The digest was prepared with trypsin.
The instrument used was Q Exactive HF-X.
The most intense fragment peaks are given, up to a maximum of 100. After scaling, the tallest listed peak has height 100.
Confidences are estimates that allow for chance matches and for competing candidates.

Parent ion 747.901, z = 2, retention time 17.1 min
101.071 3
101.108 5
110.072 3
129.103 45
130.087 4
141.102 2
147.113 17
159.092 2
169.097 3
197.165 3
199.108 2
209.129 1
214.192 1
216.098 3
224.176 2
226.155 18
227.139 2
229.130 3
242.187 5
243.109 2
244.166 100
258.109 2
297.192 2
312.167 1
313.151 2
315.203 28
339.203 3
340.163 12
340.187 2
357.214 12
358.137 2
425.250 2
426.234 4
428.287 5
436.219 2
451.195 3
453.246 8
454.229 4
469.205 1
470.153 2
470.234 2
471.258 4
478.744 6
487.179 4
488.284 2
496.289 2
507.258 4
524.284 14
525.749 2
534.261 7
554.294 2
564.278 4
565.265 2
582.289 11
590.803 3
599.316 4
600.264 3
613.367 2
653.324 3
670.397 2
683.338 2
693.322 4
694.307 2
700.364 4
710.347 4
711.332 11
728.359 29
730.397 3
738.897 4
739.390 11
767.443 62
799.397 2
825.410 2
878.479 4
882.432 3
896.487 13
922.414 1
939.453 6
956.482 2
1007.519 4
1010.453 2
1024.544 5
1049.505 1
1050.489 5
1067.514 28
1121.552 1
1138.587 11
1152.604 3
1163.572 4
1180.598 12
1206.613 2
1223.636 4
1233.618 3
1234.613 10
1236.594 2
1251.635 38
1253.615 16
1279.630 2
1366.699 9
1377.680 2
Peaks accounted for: 147.113 [y1 +K], 244.166 [y2 +P], 315.203 [y3 +A], 428.287 [y4 +I], 613.367 [y6 +GQ], 767.443 [y8 +PG], 896.487 [y9 +E], 1024.544 [y10 +Q], 1138.587 [y11 +N], 1253.615 [y12 +D], 1366.699 [y13 +L], 242.187 [b2 +KL], 357.214 [b3 +D], 471.258 [b4 +N], 599.316 [b5 +Q], 728.359 [b6 +E], 825.410 [b7 +P], 882.432 [b8 +G], 939.453 [b9 +G], 470.234 [b9++], 1067.514 [b10 +Q], 534.261 [b10++], 1180.598 [b11 +I], 590.803 [b11++], 1251.635 [b12 +A], 129.103 [y1-H2O], 130.087 [y1-NH3], 226.155 [y2-H2O], 227.139 [y2-NH3], 297.192 [y3-H2O], 878.479 [y9-H2O], 1007.519 [y10-NH3], 1121.552 [y11-NH3], 1236.594 [y12-NH3], 224.176 [b2-H2O], 339.203 [b3-H2O], 340.187 [b3-NH3], 453.246 [b4-H2O], 454.229 [b4-NH3], 582.289 [b5-NH3], 710.347 [b6-H2O], 711.332 [b6-NH3], 1049.505 [b10-H2O], 1050.489 [b10-NH3], 525.749 [b10-NH3++], 1163.572 [b11-NH3], 1233.618 [b12-H2O], 1234.613 [b12-NH3], 101.108 [a1], 214.192 [a2], 700.364 [a6], 1152.604 [a11], 1223.636 [a12], 738.897 [parent-H2O++], 739.390 [parent-NH3++], 141.102 [internal AP-CO], 169.097 [internal AP], 243.109 [internal NQ], 258.109 [internal QE], 340.163 [internal PGGQ], 358.137 [internal DNQ], 469.205 [internal NQEP], 487.179 [internal DNQE], 524.284 [internal PGGQIA], 101.071 [immonium Q]
Proposed peptide: KLDNQEPGGQIAPK
Reliability: 99%
Alternative assignments: nothing close
Modified residues: none; Explained intensity: 88%; Bonds covered: 13 of 13; Neutral mass: 1493.787 Da